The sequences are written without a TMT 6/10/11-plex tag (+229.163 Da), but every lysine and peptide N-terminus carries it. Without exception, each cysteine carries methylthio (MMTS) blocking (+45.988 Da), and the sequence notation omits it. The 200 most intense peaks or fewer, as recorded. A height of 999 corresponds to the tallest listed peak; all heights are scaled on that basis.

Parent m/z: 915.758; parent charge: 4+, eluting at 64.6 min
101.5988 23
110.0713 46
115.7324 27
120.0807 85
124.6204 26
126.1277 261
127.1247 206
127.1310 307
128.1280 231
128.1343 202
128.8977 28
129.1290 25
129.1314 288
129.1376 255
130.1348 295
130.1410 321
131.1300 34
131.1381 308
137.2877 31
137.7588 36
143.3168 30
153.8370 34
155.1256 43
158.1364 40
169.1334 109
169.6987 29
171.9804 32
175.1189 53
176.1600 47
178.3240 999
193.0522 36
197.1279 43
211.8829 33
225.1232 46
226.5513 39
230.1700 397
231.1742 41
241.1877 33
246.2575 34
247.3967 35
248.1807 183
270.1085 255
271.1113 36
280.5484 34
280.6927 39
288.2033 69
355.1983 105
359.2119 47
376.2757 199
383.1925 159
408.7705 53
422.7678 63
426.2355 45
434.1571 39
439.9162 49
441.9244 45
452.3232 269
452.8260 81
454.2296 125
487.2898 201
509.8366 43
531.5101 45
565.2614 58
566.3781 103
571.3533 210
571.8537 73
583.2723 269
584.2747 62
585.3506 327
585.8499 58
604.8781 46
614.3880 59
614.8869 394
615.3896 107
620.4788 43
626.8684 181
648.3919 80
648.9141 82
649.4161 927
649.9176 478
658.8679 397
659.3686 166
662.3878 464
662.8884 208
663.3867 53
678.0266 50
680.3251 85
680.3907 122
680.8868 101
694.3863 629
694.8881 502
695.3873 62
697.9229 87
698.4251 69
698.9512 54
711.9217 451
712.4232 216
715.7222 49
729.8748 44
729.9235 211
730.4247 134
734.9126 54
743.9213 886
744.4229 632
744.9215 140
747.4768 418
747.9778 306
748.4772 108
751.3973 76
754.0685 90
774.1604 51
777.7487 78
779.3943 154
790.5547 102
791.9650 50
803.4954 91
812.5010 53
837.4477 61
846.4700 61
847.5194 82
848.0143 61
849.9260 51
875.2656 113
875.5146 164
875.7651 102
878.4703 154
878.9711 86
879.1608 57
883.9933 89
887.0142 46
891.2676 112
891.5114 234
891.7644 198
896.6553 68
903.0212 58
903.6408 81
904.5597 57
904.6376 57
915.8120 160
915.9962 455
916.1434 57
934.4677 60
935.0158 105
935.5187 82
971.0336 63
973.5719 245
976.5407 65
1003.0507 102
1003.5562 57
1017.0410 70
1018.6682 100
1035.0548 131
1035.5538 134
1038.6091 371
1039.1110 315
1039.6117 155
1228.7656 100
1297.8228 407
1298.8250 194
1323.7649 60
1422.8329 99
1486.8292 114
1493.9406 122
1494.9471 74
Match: EQKEPVM(+15.99)AVPGDLAEPVPS(+79.97)LDLGKK (confidence 99%)
Modifications: oxidation on M7 and phosphorylation on S19 | Intensity explained: 64% | Cleavages seen: 15 of 24 | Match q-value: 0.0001 | Organism: Mus musculus | Stretches of unproven order: Q2-K3, P5-V6, P10-D12, A14-E15, P16-S19, G23-K24
Ions assigned: 376.2757 (y1 +K) | 790.5547 (y3 +GK) | 903.6408 (y4 +L) | 452.3232 (y4^2) | 1018.6682 (y5 +D) | 509.8366 (y5^2) | 566.3781 (y6^2 +L) | 359.2119 (b1 +E) | 422.7678 (b3^2 +QK) | 973.5719 (b4 +E) | 487.2898 (b4^2) | 585.3506 (b6^2 +PV) | 658.8679 (b7^2 +M(+15.99)) | 694.3863 (b8^2 +A) | 1486.8292 (b9 +V) | 743.9213 (b9^2) | 878.4703 (b12^2 +PGD) | 935.0158 (b13^2 +L) | 1035.0548 (b15^2 +AE) | 1297.8228 (y8-98) | 649.4161 (y8-98^2) | 698.9512 (y9-98^2) | 1493.9406 (y10-98) | 747.4768 (y10-98^2) | 847.5194 (y12-98^2) | 1038.6091 (y16-98^2) | 1323.7649 (b8-64) | 1422.8329 (b9-64) | 734.9126 (b9-18^2) | 891.2676 (precursor-98^4) | 169.1334 (int. PV-28) | 197.1279 (int. PV) | 270.1085 (int. PGD) | 383.1925 (int. PGDL) | 454.2296 (int. PGDLA) | 583.2723 (int. PGDLAE) | 712.4232 (int. QKEP) | 230.1700 (intact tag) | 126.1277 (reporter ion) | 127.1247 (reporter ion) | 127.1310 (reporter ion) | 128.1280 (reporter ion) | 128.1343 (reporter ion) | 129.1290 (reporter ion) | 129.1314 (reporter ion) | 129.1376 (reporter ion) | 130.1348 (reporter ion) | 130.1410 (reporter ion) | 131.1381 (reporter ion) | 231.1742 (intact tag+i) | 271.1113 (int. PGD+i) | 452.8260 (y4^2+i) | 584.2747 (int. PGDLAE+i) | 585.8499 (b6^2+i) | 649.9176 (y8-98^2+i) | 659.3686 (b7^2+i) | 694.8881 (b8^2+i) | 695.3873 (b8^2+2i) | 744.4229 (b9^2+i) | 744.9215 (b9^2+2i) | 747.9778 (y10-98^2+i) | 748.4772 (y10-98^2+2i) | 848.0143 (y12-98^2+i) | 878.9711 (b12^2+i) | 891.5114 (precursor-98^4+i) | 891.7644 (precursor-98^4+2i) | 904.6376 (y4+i) | 935.5187 (b13^2+i) | 1035.5538 (b15^2+i) | 1039.1110 (y16-98^2+i) | 1039.6117 (y16-98^2+2i) | 1298.8250 (y8-98+i) | 1494.9471 (y10-98+i)

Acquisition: This one is from Mus musculus. Sample conditions: strain: C57BL/6J; material: quadriceps muscle; extract: TiO2 phosphopeptide enrichment (acetyl-lysine flow-through); sex: male; mixed groups: young, aged, aged + Corylin, pooled reference. Digest: trypsin. Recorded on Orbitrap Fusion Lumos.